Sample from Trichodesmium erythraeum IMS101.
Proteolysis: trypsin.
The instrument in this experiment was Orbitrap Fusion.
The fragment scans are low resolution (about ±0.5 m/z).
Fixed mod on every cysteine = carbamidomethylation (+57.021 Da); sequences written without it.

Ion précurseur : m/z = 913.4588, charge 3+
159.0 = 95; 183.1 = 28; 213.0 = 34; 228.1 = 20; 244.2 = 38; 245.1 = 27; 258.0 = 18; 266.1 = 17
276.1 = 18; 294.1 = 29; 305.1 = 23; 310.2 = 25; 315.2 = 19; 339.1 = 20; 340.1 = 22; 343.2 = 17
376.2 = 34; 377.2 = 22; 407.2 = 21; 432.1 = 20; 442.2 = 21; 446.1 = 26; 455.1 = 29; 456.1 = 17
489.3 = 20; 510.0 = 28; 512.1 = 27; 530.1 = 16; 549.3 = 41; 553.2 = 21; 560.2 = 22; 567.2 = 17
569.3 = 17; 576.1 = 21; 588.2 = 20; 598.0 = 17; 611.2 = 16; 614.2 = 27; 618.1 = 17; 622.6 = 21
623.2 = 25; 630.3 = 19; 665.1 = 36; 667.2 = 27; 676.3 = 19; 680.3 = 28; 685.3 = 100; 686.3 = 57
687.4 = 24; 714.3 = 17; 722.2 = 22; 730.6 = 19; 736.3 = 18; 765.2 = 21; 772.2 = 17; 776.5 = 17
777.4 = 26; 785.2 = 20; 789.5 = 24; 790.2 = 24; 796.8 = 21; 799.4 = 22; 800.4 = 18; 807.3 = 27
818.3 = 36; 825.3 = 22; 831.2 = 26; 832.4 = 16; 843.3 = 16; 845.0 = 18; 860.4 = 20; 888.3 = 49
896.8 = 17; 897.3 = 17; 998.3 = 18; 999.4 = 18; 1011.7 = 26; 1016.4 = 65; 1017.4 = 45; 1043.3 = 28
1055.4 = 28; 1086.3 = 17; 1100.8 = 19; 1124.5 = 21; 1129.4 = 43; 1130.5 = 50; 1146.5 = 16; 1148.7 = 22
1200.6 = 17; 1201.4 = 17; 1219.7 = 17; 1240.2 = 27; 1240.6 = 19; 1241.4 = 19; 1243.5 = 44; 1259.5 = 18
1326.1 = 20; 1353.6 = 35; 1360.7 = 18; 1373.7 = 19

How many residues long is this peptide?
It contains 26 residues.

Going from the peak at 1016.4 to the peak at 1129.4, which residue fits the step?
Difference 113.0, in line with leucine or isoleucine (L/I) (residue mass 113.1).

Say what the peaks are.
y3 at 305.1; y4 at 376.2; y5 at 489.3; y6 at 588.2; y7 at 685.3; y10 at 1016.4; y11 at 1129.4; y12 at 1200.6; y17 2+ at 896.8; y25 2+ at 1326.1; b8 at 831.2; b10 at 1043.3; y10-NH3 at 999.4; immonium W at 159.0; y7 iso1 at 686.3; b8 iso1 at 832.4; y10 iso1 at 1017.4

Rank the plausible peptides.
SMTGDPLEDPPVLWAIESDPVLAGTK
Confidence: 0.98

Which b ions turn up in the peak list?
b8 and b10.

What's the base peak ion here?
The ion y7 accounts for m/z 685.3: the last 7 residues (PVLAGTK), charge 1+.

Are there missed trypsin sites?
The peptide contains none.